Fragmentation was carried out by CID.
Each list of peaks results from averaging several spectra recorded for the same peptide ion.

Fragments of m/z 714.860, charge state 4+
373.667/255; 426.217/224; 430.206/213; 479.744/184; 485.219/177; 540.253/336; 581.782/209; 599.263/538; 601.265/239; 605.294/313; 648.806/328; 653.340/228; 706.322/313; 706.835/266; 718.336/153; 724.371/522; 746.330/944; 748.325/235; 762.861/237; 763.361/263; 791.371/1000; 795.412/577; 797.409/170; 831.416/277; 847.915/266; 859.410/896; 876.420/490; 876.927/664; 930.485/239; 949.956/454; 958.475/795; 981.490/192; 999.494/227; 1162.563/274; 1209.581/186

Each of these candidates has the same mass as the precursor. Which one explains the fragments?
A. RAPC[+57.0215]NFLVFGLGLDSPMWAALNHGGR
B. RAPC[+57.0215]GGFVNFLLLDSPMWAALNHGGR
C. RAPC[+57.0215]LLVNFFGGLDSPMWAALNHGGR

A
Looking at matched b and y ions, we get 26 for A, 15 for B and 13 for C.

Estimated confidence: 99%
Annotated peaks: 426.22 = y4 | 540.25 = y5 | 653.34 = y6 | 724.37 = y7 | 795.41 = y8 | 981.49 = y9 | 1209.58 = y11 | 605.29 = y11^2 | 648.81 = y12^2 | 706.32 = y13^2 | 762.86 = y14^2 | 791.37 = y15^2 | 847.92 = y16^2 | 876.42 = y17^2 | 949.96 = y18^2 | 999.49 = y19^2 | 485.22 = b4 | 599.26 = b5 | 746.33 = b6 | 373.67 = b6^2 | 859.41 = b7 | 430.21 = b7^2 | 958.48 = b8 | 479.74 = b8^2 | 1162.56 = b10 | 581.78 = b10^2 | 718.34 = a6 | 831.42 = a7 | 930.49 = a8 | 706.84 = y13^2 isotope | 763.36 = y14^2 isotope | 876.93 = y17^2 isotope